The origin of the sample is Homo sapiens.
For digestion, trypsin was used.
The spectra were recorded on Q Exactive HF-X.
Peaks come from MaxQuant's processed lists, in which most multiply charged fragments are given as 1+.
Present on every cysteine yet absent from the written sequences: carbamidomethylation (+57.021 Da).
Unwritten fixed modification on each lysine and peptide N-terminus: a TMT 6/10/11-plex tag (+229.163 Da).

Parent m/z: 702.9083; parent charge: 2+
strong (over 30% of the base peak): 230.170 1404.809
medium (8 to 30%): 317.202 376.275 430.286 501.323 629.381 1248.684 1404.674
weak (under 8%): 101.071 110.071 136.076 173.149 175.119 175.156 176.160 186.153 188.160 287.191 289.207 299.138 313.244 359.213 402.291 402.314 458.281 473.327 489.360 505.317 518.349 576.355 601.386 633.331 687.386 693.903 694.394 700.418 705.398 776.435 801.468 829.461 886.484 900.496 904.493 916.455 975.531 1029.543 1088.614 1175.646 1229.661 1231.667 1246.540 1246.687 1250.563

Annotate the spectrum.
Q immonium 101.07 | tag ion 230.17 | a1+ 289.21 | b1+ 317.20 | y1+ 376.28 | a2+ 402.29 | b2+ 430.29 | a3+ 473.33 | b3+ 501.32 | y2+ 505.32 | y3+ 576.36 | a4+ 601.39 | b4+ 629.38 | y4-H2O+ 687.39 | precursor-H2O++ 693.90 | precursor-NH3++ 694.39 | b5+ 700.42 | y4+ 705.40 | y5+ 776.44 | a6+ 801.47 | b6+ 829.46 | y6-H2O+ 886.48 | b7+ 900.50 | y6+ 904.49 | y7+ 975.53 | b8+ 1029.54 | y8+ 1088.61 | precursor+ 1404.81

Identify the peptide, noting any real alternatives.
{"SLAQAEAEK": "99%"}

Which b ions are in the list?
b1, b2, b3, b4, b5, b6, b7 and b8.

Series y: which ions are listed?
y1, y2, y3, y4, y5, y6, y7 and y8.

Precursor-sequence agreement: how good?
Referenced to the computed m/z of 702.9086, the error is -0.4 ppm.